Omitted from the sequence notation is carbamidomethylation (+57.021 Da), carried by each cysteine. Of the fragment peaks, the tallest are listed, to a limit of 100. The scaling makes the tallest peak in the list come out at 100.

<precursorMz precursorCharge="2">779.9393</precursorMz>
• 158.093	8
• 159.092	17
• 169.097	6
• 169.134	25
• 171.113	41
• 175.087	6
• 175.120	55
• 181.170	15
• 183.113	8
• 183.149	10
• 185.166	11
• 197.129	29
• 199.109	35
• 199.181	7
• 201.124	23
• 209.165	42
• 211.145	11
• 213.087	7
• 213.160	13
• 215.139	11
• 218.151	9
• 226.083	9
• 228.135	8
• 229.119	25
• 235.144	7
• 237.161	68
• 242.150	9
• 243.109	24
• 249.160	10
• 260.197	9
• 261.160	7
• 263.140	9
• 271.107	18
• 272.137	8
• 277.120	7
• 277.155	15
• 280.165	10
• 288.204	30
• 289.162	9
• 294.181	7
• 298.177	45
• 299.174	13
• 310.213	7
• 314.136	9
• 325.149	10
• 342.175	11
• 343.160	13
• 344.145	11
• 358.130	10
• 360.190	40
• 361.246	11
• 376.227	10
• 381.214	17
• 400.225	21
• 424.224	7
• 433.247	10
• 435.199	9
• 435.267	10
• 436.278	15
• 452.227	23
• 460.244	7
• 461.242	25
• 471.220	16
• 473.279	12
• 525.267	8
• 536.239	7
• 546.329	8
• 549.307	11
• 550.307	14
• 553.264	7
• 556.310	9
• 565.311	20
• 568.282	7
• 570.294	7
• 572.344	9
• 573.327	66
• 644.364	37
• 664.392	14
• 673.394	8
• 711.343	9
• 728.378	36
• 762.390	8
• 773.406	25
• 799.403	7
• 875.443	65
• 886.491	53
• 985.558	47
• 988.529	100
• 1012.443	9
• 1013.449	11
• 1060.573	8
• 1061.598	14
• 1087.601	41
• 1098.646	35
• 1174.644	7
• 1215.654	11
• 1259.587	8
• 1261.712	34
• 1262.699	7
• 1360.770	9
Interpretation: TPVYLVLEAPDTLK
Conf.: secure, 99%
Bond coverage: 10 of 13; Protein: carbonyl reductase (NADPH) (101742796, A0A8R2AIU7); Position in protein: 246-259; Precursor neutral mass: 1557.864 Da
Peak identities:
| m/z | ion |
|---|---|
| 171.11 | a2 |
| 199.11 | b2 |
| 260.20 | y2 |
| 280.17 | b3-H2O |
| 298.18 | b3 |
| 314.14 | int. PDT |
| 360.19 | int. PVY |
| 361.25 | y3 |
| 376.23 | int. VYL |
| 433.25 | a4 |
| 461.24 | b4 |
| 473.28 | int. PVYL |
| 556.31 | b5-H2O |
| 572.34 | int. PVYLV |
| 573.33 | y5 |
| 644.36 | y6 |
| 673.39 | b6 |
| 773.41 | y7 |
| 886.49 | y8 |
| 985.56 | y9 |
| 1098.65 | y10 |
| 1261.71 | y11 |
| 1360.77 | y12 |
Likely co-fragmented peptide: LDNQVLFYIYNR, charge 2, m/z 779.41; its peaks: y1 175.12, b2 229.12, y2 289.16, b3 343.16, y3 452.23, b4 471.22, y4 565.31, b5 570.29, y5 728.38, y6 875.44, y7 988.53, y8 1087.60, y9 1215.65

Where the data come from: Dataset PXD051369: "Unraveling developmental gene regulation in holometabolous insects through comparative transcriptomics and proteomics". The origin of the sample is Bombyx mori. Sample details: material: whole animal; time: pupa, day 3 post-pupation; stage: pupa. The proteins were cleaved with trypsin. For these measurements the instrument was Orbitrap Exploris 480 and fragmentation was done by HCD.